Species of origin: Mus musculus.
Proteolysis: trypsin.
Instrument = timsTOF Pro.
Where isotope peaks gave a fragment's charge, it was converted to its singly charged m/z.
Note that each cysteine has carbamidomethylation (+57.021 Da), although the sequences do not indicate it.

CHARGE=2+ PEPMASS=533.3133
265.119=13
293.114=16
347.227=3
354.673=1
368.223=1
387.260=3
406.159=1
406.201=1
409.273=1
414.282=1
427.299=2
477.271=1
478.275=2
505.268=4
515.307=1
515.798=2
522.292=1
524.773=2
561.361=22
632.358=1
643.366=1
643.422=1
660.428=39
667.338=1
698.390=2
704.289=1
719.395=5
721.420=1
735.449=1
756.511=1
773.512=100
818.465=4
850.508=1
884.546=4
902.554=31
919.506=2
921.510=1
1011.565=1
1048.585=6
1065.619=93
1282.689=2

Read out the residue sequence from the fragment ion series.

The precursor ion (m/z 533.3133, charge 2+) has a neutral mass of 1064.612 Da.

Stepping through the y ions from the C-terminus, beginning from water plus a proton (19.018):
y? 347.227: +328.209 = a gap, left open
y? 561.361: +214.134 = possibly L/I + T
y? 660.428: +99.067 = V
y? 773.512: +113.084 = L/I
y? 902.554: +129.042 = E
MH+ minus the last y ion: 163.07 = Y

From a start of one proton (1.007), the b ions read from the N-terminal end:
b2 293.114: +292.107 = possibly E + Y
b3 406.201: +113.087 = L/I
b4 505.268: +99.067 = V
b? 719.395: +214.127 = possibly L/I + T
b? 818.465: +99.070 = V
b? 919.506: +101.041 = T
Remaining mass between the last b ion and MH+ - H2O: 128.10 = K

What the steps support is YELV[gap 214.127]VTK; they leave the rest open. Any L could be I.

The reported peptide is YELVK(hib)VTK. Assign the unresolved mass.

214.127 = K(hib) (calculated 214.132)
The whole peptide comes to 1064.612 Da, against 1064.612 measured.

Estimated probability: 0.90
Explained peaks: 265.119 a2+, 293.114 b2+, 347.227 y3+, 387.260 y6++, 406.201 b3+, 477.271 a4+, 505.268 b4+, 561.361 y4+, 660.428 y5+, 719.395 b5+, 773.512 y6+, 818.465 b6+, 884.546 y7-H2O+, 902.554 y7+, 919.506 b7+, 1065.619 prec+